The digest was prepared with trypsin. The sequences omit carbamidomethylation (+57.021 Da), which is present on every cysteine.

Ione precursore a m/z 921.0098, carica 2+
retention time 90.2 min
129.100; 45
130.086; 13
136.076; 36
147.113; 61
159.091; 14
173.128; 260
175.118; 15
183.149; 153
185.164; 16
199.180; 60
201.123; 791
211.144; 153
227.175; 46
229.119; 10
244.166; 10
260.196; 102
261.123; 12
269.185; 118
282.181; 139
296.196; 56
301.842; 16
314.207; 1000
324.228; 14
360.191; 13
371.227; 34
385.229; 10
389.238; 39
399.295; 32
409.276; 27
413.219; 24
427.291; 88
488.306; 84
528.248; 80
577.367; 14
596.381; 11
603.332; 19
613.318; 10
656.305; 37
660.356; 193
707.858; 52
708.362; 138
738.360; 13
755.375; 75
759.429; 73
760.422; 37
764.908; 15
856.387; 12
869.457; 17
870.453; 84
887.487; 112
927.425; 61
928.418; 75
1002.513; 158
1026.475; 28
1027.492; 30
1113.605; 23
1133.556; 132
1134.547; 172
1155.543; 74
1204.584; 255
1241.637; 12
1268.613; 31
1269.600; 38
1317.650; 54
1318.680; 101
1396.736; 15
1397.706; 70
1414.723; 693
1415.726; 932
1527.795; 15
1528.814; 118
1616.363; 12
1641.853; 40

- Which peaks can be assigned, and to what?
  y1 +K (147.113) | y2 +L (260.196) | y3 +E (389.238) | y4 +V (488.306) | y5 +D (603.332) | y6 +G (660.356) | y7 +V (759.429) | y8 +Q (887.487) | y9 +D (1002.513) | y10 +M (1133.556) | y11 +A (1204.584) | y12 +L (1317.650) | y13 +P (1414.723) | y13 2+ (707.858) | y14 +L (1527.795) | b2 +SI (201.123) | b3 +I (314.207) | b4 +L (427.291) | y1-NH3 (130.086) | y3-H2O (371.227) | y8-NH3 (870.453) | y13-NH3 (1397.706) | b3-H2O (296.196) | b4-H2O (409.276) | a2 (173.128) | a4 (399.295) | LP-CO internal (183.149) | II-CO internal (199.180) | LP internal (211.144) | II internal (227.175) | VE internal (229.119) | PLA internal (282.181) | ILP internal (324.228) | PLAM internal (413.219) | PLAMD internal (528.248) | PLAMDQ internal (656.305) | y13 isotope (1415.726)

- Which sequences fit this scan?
    SIILPLAMDQVGDVELK, 0.99

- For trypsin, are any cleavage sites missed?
  None.

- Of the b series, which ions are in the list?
  b2, b3 and b4.

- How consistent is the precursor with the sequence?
  The m/z should be 921.0081 in theory, so the error is +1.9 ppm.